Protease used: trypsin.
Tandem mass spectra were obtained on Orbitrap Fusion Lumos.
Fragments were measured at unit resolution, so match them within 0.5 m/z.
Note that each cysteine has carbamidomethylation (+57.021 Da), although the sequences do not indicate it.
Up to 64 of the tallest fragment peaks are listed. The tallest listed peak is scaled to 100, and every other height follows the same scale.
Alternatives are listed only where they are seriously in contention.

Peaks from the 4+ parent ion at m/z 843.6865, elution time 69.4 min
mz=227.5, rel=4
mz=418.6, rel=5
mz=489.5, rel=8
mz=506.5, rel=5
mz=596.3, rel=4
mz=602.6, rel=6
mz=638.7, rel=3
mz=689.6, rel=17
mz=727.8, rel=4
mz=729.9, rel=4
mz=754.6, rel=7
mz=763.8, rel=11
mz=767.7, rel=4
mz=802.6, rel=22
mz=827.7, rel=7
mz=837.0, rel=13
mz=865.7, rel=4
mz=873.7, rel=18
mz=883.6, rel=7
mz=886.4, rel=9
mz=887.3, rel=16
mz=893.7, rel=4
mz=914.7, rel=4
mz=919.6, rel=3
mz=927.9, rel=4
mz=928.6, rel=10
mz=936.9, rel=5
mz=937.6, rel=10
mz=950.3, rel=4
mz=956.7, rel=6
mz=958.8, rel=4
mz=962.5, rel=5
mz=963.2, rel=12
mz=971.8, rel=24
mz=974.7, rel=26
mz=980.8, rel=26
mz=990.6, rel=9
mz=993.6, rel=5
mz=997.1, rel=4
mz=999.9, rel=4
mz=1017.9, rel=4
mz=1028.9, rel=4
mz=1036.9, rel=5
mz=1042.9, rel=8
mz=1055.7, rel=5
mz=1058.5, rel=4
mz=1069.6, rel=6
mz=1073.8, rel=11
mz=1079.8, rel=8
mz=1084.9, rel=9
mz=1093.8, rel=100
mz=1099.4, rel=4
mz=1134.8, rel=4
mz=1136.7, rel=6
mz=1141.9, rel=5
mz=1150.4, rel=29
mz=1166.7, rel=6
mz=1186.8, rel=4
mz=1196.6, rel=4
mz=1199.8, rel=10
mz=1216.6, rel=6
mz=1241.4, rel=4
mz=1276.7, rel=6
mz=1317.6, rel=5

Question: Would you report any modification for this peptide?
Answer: No modifications to list.

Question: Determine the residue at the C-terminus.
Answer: The residue is lysine (K).

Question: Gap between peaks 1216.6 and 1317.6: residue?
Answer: Taking the difference yields 101.0, in agreement with threonine (T), residue mass 101.0.

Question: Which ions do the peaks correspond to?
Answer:
- y5, 489.5
- y6, 602.6
- y7, 689.6
- y8, 802.6
- y9, 873.7
- y10, 974.7
- y11, 1073.8
- y12, 1186.8
- b9, 990.6
- b11, 1216.6
- b12, 1317.6
- b14(2+), 763.8
- b15(2+), 837.0
- b16(2+), 886.4
- b18(2+), 980.8
- b20(2+), 1093.8
- b21(2+), 1150.4
- b22(2+), 1199.8
- y10-H2O, 956.7
- y11-H2O, 1055.7
- b18-H2O(2+), 971.8
- b20-H2O(2+), 1084.9

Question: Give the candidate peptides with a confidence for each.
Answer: NFTGRNDANPETHAFVTSPEIVTALSLAGTLK
ID confidence: secure, 99%

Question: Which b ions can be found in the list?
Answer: b9, b11, b12, b14, b15, b16, b18, b20, b21 and b22.

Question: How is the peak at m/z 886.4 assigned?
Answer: m/z 886.4 corresponds to b16(2+), i.e. the first 16 residues (NFTGRNDANPETHAFV), charge 2+.

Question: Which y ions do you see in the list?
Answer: y5, y6, y7, y8, y9, y10, y11 and y12.

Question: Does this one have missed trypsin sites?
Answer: The count is 1, after R5.